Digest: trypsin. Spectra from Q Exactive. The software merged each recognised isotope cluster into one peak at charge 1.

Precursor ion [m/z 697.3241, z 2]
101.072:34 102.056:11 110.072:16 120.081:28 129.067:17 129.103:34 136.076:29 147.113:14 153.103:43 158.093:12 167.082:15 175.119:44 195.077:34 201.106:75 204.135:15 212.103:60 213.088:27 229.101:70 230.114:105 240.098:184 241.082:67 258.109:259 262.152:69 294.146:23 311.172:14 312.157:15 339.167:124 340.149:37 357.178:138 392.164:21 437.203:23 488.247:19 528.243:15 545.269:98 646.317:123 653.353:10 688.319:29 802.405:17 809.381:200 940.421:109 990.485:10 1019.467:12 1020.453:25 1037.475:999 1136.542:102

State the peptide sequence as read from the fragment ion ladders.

Precursor (2+) at m/z 697.3241: neutral mass 1392.634 Da.

The y-ion series, read from the C-terminus, with a start of 19.018 (water plus a proton):
y1 175.119: +156.101 = R
y2 262.152: +87.033 = S
y4 488.247: +226.095 = a mass that would fit E + P
y5 545.269: +57.022 = G
y6 646.317: +101.048 = T
y7 809.381: +163.064 = Y
y8 940.421: +131.040 = M
y9 1037.475: +97.054 = P
y10 1136.542: +99.067 = V
Going from the last y ion to the whole peptide (MH+): 257.10 = a mass that would fit A + W, or C(+57.02) + P, or E + Q

b series read N-terminus first; origin at a proton (1.007):
b2 258.109: +257.102 = a mass that would fit A + W, or C(+57.02) + P, or E + Q
b3 357.178: +99.069 = V

What the steps support is <257.102>VPMYTG<226.095>SR; they leave the rest open.

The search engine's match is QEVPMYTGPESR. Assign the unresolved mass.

257.102 Da is QE, whose residues add up to 257.101.
226.095 Da is PE, whose residues add up to 226.095.
The peptide's calculated mass is 1392.634 Da.

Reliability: near certain
Labelled peaks: a1 101.072; E immonium 102.056; Y immonium 136.076; y1-NH3 158.093; y1 175.119; PM-CO internal 201.106; PM internal 229.101; a2 230.114; b2-H2O 240.098; b2-NH3 241.082; b2 258.109; y2 262.152; b3-H2O 339.167; b3-NH3 340.149; b3 357.178; PMY internal 392.164; b4-NH3 437.203; y4 488.247; y5-NH3 528.243; y5 545.269; y6 646.317; precursor-H2O^2 688.319; y7 809.381; y8 940.421; y9-H2O 1019.467; y9-NH3 1020.453; y9 1037.475; y10 1136.542